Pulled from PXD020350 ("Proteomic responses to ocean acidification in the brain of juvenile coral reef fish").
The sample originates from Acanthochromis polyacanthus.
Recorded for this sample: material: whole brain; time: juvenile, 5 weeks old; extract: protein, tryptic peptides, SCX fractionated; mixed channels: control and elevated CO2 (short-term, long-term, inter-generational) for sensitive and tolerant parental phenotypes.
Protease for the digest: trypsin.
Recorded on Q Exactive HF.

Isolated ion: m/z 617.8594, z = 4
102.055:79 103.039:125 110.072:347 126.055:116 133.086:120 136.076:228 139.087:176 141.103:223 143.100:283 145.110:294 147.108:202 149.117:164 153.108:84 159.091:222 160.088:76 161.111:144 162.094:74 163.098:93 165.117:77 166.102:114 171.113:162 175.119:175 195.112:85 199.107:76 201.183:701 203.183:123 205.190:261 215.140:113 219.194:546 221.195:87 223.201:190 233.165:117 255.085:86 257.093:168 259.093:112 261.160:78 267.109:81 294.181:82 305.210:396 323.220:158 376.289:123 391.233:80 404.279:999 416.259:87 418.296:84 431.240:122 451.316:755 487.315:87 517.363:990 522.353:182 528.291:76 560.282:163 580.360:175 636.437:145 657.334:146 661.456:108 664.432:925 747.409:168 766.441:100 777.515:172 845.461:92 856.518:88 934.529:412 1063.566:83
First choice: [iTRAQ8plex]-VIFITPPPVHEPAWEK[iTRAQ8plex]
ID confidence: confident
Modified residues: an iTRAQ 8-plex tag on the N-terminus and an iTRAQ 8-plex tag on K16
Formula: C105[13C]14H182N26[15N]2O28
Matched intensity: 56%
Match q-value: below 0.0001
Peak annotations:
m/z 102.06: Imm-E
m/z 110.07: Imm-H
m/z 159.09: Imm-W
m/z 171.11: int. TP-CO
m/z 195.11: int. PP
m/z 199.11: int. TP
m/z 215.14: int. IT
m/z 233.17: int. IF-CO
m/z 261.16: int. IF
m/z 267.11: int. HE
m/z 294.18: int. PPV
m/z 305.21: tag ion
m/z 376.29: a1
m/z 391.23: int. PPPV
m/z 404.28: b1
m/z 431.24: int. PPVH
m/z 451.32: y1
m/z 517.36: b2
m/z 528.29: int. PPPVH
m/z 560.28: int. PPVHE
m/z 580.36: y2
m/z 636.44: a3
m/z 657.33: int. PPPVHE
m/z 664.43: b3
m/z 747.41: y10^2
m/z 766.44: y3
m/z 777.52: b4
m/z 934.53: y5
m/z 1063.57: y6